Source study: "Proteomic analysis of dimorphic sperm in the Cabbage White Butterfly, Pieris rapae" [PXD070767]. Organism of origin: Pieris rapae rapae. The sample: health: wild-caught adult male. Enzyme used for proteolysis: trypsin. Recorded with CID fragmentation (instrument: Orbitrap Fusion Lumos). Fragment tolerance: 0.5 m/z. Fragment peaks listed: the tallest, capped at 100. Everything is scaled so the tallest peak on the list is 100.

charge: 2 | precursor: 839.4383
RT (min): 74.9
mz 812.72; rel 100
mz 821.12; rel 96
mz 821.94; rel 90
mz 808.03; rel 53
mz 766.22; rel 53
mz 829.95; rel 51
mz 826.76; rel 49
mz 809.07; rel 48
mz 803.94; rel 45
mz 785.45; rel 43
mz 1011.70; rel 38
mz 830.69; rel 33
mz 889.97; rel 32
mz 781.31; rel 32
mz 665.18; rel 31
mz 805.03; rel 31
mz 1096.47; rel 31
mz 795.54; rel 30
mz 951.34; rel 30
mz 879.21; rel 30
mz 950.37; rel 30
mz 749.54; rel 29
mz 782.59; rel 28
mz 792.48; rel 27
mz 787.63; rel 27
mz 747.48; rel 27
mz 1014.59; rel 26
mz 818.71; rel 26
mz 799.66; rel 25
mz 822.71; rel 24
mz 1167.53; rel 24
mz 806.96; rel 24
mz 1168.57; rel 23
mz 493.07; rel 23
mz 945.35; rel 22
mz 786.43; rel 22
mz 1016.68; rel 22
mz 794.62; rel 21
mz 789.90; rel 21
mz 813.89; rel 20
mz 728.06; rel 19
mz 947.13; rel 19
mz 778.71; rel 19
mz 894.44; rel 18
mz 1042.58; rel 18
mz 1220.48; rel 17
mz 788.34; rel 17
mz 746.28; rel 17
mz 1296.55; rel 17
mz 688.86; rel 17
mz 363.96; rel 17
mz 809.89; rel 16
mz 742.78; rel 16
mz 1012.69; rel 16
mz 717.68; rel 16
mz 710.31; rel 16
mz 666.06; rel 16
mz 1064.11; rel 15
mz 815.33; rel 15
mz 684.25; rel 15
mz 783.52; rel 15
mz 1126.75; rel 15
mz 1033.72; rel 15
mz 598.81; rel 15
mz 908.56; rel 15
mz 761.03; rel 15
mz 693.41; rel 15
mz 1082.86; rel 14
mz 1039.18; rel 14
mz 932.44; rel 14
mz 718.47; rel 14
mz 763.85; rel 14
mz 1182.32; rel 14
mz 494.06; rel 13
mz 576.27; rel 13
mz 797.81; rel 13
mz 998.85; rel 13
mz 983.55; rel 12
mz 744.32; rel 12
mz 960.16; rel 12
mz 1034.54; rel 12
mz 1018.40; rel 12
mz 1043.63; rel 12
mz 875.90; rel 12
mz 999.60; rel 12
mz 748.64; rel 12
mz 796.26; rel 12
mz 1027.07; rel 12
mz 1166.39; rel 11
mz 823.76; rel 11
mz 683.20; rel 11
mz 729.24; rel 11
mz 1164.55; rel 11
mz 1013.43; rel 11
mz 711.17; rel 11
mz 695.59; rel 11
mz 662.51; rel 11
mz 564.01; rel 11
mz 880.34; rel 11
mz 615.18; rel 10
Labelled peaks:
766.22,y7
829.95,precursor-18(2+)
803.94,y15(2+)
781.31,b8-18
665.18,y6
1096.47,b11-18
879.21,y8
950.37,y9
1167.53,b12-18
493.07,y4
894.44,b9-18
1296.55,b13-18
363.96,y3
710.31,b7-18
666.06,y6 13C
1164.55,y11
1013.43,b10
564.01,y5
880.34,y8 13C
615.18,b6
Ranked matches:
1. AEIVTTLALTTAEC[+57.0215]GK | confident
Modified residues: carbamidomethylation on C14; Chemical formula: C71H124N18O26S; Calculated mass: 1676.8655 Da; Precursor error: -2.0 ppm; Bonds covered: 10 of 15; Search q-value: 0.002; Observed mass: 1676.862 Da; Stretches of unproven order: E2-T5, C14-K16